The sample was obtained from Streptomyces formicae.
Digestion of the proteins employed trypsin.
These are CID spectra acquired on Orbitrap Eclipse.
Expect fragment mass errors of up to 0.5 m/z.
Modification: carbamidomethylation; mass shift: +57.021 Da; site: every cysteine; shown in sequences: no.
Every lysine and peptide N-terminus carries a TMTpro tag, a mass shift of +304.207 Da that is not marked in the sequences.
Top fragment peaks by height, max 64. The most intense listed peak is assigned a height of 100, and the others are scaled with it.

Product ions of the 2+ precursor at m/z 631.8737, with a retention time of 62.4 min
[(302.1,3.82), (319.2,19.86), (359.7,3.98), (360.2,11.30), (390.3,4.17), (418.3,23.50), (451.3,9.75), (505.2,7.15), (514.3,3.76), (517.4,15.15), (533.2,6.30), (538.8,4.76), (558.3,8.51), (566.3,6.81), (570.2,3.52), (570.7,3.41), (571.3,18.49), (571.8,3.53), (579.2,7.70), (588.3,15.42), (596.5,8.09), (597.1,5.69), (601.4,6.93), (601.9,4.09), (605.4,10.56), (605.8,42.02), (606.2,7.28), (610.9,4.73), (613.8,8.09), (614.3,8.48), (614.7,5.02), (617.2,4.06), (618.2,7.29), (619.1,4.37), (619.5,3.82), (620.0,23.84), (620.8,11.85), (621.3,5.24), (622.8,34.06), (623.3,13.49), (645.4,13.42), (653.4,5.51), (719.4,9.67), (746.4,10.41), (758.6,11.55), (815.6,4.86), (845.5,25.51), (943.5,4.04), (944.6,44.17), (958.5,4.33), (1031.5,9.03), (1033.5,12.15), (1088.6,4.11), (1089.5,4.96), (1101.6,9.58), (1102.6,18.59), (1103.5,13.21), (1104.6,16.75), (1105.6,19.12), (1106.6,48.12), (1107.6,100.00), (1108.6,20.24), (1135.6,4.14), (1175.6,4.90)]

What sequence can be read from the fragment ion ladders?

The precursor ion (m/z 631.8737, charge 2+) has a neutral mass of 1261.733 Da.

Take water plus a proton (19.018) as the start and read the y series from the C-terminus:
y ion 319.2: +300.2 = maybe H + Y, or N + W; order not shown
y ion 505.2: +186.0 = maybe W, or A + D, or E + G, or S + V; order not shown
y ion 618.2: +113.0 = L/I
y ion 746.4: +128.2 = Q
y ion 845.5: +99.1 = V
Step from the last y ion to MH+: 417.2 = L/I with the terminal +304.21

Beginning at a proton (1.007), read the b ions from the N-terminus:
b1 418.3: +417.3 = L/I with the terminal +304.21
b2 517.4: +99.1 = V
b3 645.4: +128.0 = Q
b4 758.6: +113.2 = L/I
b5 815.6: +57.0 = G
b6 944.6: +129.0 = E
b7 1031.5: +86.9 = S
b8 1088.6: +57.1 = G
Going from the last b ion to the whole peptide (MH+ minus water): 156.1 = R

The match is LVQLGESGR (calculated mass 1261.731 Da). The steps do not tell L from I, so the letters chosen there are not shown by the ladders.

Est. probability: 0.99
Peak assignments:
y3-NH3: 302.1
y3: 319.2
a1: 390.3
b1: 418.3
y5: 505.2
b2: 517.4
y6-NH3: 601.4
y6: 618.2
prec-H2O++: 622.8
b3: 645.4
y7: 746.4
b4: 758.6
b5: 815.6
y8: 845.5
b6: 944.6
b7: 1031.5
b8: 1088.6